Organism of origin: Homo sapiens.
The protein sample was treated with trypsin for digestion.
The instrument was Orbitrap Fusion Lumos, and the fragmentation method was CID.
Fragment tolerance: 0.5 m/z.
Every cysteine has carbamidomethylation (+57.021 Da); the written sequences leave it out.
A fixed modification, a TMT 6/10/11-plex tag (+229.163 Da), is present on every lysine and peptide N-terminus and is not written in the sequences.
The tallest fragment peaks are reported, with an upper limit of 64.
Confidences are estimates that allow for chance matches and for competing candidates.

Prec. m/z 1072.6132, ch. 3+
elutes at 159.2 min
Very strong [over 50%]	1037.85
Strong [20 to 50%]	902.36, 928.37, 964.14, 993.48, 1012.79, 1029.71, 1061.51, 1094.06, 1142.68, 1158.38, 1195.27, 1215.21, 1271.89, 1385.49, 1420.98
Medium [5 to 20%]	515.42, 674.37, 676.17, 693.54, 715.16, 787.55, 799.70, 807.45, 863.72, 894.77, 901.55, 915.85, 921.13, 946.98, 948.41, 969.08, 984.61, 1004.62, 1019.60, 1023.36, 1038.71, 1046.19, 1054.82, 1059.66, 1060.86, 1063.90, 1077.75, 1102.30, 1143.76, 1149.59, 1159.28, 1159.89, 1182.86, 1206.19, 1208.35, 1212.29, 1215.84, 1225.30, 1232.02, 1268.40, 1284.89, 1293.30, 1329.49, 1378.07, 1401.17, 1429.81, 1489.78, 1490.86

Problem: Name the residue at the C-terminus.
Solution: That is lysine (K).

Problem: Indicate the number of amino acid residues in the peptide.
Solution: A total of 23 residues.

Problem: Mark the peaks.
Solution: y7^2 515.42; y4 674.37; y5 787.55; b11^2 807.45; y6 901.55; b13^2 928.37; b14^2 964.14; y16^2 1023.36; y7 1029.71; b15^2 1037.85; b16^2 1094.06; y8 1142.68; y8 iso1 1143.76; b17^2 1158.38; b18-H2O^2 1206.19; b18^2 1215.21; b19^2 1271.89; b21^2 1385.49; b22^2 1420.98; y11 1489.78; y11 iso1 1490.86

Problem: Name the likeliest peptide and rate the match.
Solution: KGAIDDLQQGELEAFIQNLNLAK
Estimated probability: 0.99

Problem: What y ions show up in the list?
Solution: y4, y5, y6, y7, y8, y11 and y16.

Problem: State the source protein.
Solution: CCAAT/enhancer-binding protein zeta (CEBPZ, Q03701), residues 73 to 95.

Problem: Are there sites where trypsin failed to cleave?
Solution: n = 1; after K1.

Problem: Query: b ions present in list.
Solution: b11, b13, b14, b15, b16, b17, b18, b19, b21 and b22.